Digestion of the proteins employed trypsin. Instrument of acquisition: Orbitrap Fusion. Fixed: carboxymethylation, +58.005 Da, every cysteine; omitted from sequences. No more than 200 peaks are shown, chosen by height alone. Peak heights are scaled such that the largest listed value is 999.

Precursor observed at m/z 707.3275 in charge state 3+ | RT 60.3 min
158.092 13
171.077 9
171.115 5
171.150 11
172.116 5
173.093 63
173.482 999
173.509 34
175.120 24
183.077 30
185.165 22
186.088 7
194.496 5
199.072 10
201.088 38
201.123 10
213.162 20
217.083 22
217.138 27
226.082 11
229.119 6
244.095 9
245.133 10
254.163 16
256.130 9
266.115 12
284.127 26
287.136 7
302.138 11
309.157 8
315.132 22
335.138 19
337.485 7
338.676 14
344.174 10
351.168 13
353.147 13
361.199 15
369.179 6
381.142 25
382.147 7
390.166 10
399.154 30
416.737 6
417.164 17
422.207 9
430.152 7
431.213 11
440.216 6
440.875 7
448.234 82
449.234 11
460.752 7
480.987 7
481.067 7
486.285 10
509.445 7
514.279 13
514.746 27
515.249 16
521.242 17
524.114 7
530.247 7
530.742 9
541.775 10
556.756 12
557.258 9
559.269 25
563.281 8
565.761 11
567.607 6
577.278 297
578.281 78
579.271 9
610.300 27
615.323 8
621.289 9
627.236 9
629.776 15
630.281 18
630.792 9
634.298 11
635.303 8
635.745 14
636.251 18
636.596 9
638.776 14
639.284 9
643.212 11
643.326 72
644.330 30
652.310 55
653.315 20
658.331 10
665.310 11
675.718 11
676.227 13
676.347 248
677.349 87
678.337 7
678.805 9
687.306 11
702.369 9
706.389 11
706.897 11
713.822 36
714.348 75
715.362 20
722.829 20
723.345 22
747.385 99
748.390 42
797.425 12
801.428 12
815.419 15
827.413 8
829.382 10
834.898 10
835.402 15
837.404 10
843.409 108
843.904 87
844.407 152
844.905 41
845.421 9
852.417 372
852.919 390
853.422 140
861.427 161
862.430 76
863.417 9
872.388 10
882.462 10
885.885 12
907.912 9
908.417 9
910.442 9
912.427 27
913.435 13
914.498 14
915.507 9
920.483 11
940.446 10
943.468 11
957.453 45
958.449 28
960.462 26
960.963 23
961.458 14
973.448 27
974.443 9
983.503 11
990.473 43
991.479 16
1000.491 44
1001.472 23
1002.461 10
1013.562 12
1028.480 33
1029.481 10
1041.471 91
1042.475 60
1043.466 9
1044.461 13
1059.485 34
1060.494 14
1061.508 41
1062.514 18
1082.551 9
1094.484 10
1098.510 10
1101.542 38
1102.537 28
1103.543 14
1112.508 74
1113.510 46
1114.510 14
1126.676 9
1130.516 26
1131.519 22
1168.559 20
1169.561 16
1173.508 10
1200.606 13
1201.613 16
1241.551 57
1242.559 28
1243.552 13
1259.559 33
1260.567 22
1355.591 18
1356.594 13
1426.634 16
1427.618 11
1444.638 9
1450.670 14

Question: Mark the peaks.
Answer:
y1 +R 175.120
y2 +W 361.199
y3 +S 448.234
y4 +E 577.278
y5 +V 676.347
y5^2 338.676
y6 +A 747.385
y7 +N 861.427
y7^2 431.213
y8 +E 990.473
y9 +A 1061.508
y12 +PYE 1450.670
y14^2 +PR 852.417
y16^2 +TD 960.462
b2 +EA 201.088
b3 +T 302.138
b4 +D 417.164
b9 1059.485
b9^2 530.247
b10 +A 1130.516
b10^2 565.761
b11 +E 1259.559
b11^2 630.281
b12^2 +N 687.306
b13 +A 1444.638
b13^2 722.829
b17^2 973.448
y1-17 158.092
y2-17 344.174
y4-18 559.269
y5-18 658.331
y7-18 843.409
y7-17 844.407
y7-18^2 422.207
y10-17 1173.508
b2-18 183.077
b3-18 284.127
b4-18 399.154
b6-18 652.310
b8-18 912.427
b9-18 1041.471
b9-18^2 521.242
b10-18 1112.508
b10-18^2 556.756
b11-18 1241.551
b11-18^2 621.289
b12-18 1355.591
b13-18 1426.634
b13-17 1427.618
b13-18^2 713.822
a2 173.093
p^2 1060.494
int AV 171.115
int NA 186.088
int TD-18 199.072
int VE-28 201.123
int TD 217.083
int EN-18 226.082
int VE 229.119
int EN 244.095
int PR 254.163
int AEN 315.132
int PYE 390.166
int PRPY 514.279
int PRPYE 643.326
y3 M+1 449.234
b10-18^2 M+1 557.258
y4 M+1 578.281
int PRPYE M+1 644.330
b6-18 M+1 653.315
y5 M+1 677.349
y6 M+1 748.390
y14^2 M+1 852.919
y14^2 M+2 853.422
y7 M+1 862.430
b8-18 M+1 913.435
y16^2 M+1 960.963
y16^2 M+2 961.458
y8 M+1 991.479
b9-18 M+1 1042.475
y9 M+1 1062.514
b10-18 M+1 1113.510
b10-18 M+2 1114.510
b10 M+1 1131.519
b11-18 M+1 1242.559
b11-18 M+2 1243.552
b11 M+1 1260.567
b12-18 M+1 1356.594

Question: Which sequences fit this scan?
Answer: EATDPRPYEAENAVESWR (99%)

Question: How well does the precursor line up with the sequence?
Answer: m/z calculated: 707.3275. Resulting error: 0.0 ppm.